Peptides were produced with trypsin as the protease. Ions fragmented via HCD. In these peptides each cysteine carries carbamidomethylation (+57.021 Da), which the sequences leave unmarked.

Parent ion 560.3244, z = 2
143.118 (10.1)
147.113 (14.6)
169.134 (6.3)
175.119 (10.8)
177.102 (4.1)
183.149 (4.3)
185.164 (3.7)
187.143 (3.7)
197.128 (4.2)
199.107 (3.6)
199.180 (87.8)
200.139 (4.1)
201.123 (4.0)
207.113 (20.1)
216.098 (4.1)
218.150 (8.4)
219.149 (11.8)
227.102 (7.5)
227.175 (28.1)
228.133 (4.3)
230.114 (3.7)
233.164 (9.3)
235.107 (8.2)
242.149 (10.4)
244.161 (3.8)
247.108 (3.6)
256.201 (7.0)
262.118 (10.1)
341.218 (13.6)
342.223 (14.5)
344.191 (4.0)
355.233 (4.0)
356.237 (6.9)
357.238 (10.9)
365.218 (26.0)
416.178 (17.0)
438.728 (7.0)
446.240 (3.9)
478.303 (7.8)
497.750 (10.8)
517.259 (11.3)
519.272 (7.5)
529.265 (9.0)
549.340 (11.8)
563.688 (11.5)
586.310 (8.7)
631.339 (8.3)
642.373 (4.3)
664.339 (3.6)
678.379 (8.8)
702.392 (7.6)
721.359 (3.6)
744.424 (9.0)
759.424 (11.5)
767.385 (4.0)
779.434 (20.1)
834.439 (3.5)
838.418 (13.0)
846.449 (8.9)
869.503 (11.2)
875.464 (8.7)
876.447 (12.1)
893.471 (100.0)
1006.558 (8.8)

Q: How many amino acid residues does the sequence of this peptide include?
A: It contains 10 residues.

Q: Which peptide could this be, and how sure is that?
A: LINTQ[+0.9840]AIFAK 99%

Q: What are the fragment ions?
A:
  147.113 y1 +K
  218.150 y2 +A
  365.218 y3 +F
  478.303 y4 +I
  549.340 y5 +A
  678.379 y6 +Q[+0.9840]
  779.434 y7 +T
  893.471 y8 +N
  1006.558 y9 +I
  227.175 b2 +LI
  341.218 b3 +N
  200.139 y2-H2O
  201.123 y2-NH3
  875.464 y8-H2O
  876.447 y8-NH3
  438.728 y8-NH3++
  199.180 a2
  216.098 int(NT)
  228.133 int(IN)
  416.178 int(NTQ[+0.9840]A)